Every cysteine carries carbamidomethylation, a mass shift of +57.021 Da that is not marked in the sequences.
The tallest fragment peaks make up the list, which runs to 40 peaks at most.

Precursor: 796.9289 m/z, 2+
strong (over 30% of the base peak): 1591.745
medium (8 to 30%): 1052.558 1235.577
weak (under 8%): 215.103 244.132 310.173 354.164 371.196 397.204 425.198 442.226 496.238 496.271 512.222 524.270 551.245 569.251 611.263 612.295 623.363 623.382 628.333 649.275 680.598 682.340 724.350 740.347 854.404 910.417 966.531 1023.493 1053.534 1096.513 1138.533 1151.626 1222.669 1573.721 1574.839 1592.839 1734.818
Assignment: QLEAVSDQVTVLYK - fairly high, 90%
Molecular formula: C71H117N17O24
Calculated mass: 1591.8457 Da
Precursor mass error: -1.6 ppm
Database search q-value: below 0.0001
Protein match: Ubiquinone biosynthesis monooxygenase COQ6, mitochondrial (COQ6, Q2KIL4)
Location: 156-169
Organism: Bos taurus
Assigned peaks: y2 +YK = 310.173; y5 +TVL = 623.382; y9 = 1052.558; y10 +V = 1151.626; y11 +A = 1222.669; b3 +QLE = 371.196; b4 +A = 442.226; b6 +VS = 628.333; b3-17 = 354.164; b4-17 = 425.198; b5-17 = 524.270; b8-17 = 854.404; b10-18 = 1053.534

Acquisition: Derived from Bos taurus. The digest was prepared with trypsin. Measured on timsTOF Pro.